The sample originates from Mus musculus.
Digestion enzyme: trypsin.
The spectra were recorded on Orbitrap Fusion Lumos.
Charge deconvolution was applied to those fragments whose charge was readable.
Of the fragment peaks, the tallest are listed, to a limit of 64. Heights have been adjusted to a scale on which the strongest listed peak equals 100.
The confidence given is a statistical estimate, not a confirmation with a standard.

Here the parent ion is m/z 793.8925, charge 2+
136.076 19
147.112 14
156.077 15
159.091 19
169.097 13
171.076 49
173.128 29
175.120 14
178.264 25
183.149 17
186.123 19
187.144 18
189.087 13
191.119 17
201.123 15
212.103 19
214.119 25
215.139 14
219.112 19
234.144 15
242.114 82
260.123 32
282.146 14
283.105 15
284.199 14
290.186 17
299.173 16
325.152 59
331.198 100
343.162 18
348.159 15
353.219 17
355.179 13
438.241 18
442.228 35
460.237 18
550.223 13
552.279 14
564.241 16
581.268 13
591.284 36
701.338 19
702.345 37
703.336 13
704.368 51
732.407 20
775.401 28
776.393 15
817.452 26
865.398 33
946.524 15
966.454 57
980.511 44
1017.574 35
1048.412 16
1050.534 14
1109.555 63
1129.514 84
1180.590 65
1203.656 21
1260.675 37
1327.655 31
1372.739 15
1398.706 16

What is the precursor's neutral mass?
Subtract 1.00728 from the m/z and multiply the result by 2: 1585.770 Da.

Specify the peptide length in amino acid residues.
Its length is 14 residues.

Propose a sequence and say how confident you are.
- STAFAEYILMEPSK (99%)

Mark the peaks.
331.198 is y3, 242.114 is b3-H2O, 1180.590 is y10, 1109.555 is y9, 704.368 is y6, 171.076 is b2-H2O, 980.511 is y8, 591.284 is y5, 442.228 is y4-H2O, 865.398 is b8-H2O, 260.123 is b3, 1327.655 is y11, 817.452 is y7, 219.112 is int AF, 136.076 is Imm-Y, 460.237 is y4, 191.119 is int AF-CO, 1398.706 is y12, 234.144 is y2, 147.112 is y1, 189.087 is b2

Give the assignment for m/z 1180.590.
m/z 1180.590 is y10: the last 10 residues (AEYILMEPSK), charge 1+.

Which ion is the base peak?
m/z 331.198 is due to y3, that is, the last 3 residues (PSK), charge 1+.